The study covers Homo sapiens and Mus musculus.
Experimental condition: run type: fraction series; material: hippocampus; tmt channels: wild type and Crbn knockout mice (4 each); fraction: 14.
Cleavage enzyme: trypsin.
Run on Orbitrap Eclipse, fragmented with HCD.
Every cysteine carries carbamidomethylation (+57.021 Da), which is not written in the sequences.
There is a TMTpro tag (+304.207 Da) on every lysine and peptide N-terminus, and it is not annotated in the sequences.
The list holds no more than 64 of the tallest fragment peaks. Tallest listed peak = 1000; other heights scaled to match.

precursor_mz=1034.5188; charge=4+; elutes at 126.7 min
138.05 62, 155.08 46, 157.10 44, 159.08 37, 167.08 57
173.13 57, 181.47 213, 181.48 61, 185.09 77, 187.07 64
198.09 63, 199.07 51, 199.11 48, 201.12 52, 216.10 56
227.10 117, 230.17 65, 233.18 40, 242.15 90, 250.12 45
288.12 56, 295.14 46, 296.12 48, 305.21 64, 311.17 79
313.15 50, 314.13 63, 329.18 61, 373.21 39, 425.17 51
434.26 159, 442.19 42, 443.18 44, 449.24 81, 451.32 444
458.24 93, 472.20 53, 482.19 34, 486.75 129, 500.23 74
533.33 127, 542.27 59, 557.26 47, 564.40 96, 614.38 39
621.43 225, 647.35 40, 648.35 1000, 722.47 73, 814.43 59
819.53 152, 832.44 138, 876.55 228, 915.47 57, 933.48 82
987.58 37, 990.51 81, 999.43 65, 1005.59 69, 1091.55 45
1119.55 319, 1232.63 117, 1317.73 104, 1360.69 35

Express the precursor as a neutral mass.
Using (m/z − 1.00728) × 4, the mass is 4134.046 Da.

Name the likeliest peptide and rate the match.
EVDPSTGELQSLQMPESEGPSSLDPSQEGPTGLK
Probability correct: 99%
Other possibilities: nothing close

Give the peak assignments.
ion	m/z
y1 +K	451.32
y2 +L	564.40
y3 +G	621.43
y4 +T	722.47
y5 +P	819.53
y6 +G	876.55
y7 +E	1005.59
y10 +PSQ	1317.73
b1 +E	434.26
b2 +V	533.33
b3 +D	648.35
b5 +PS	832.44
b6 +T	933.48
b7 +G	990.51
b8 +E	1119.55
b9 +L	1232.63
b10 +Q	1360.69
y7-18	987.58
b5-18	814.43
b6-18	915.47
a8	1091.55
int GP	155.08
int PS-28	157.10
int TG	159.08
int PS-18	167.08
int SL-28	173.13
int PS	185.09
int GE	187.07
int QS-18	198.09
int PT	199.11
int SL	201.12
int QS	216.10
int PE	227.10
int LQ	242.15
int TGE	288.12
int PSQ-18	295.14
int PES-18	296.12
int LQS-18	311.17
int PSQ	313.15
int PES	314.13
int LQS	329.18
int PSQE	442.19
int PESE	443.18
int PSTGE	472.20
int PSSLD	500.23
intact tag	305.21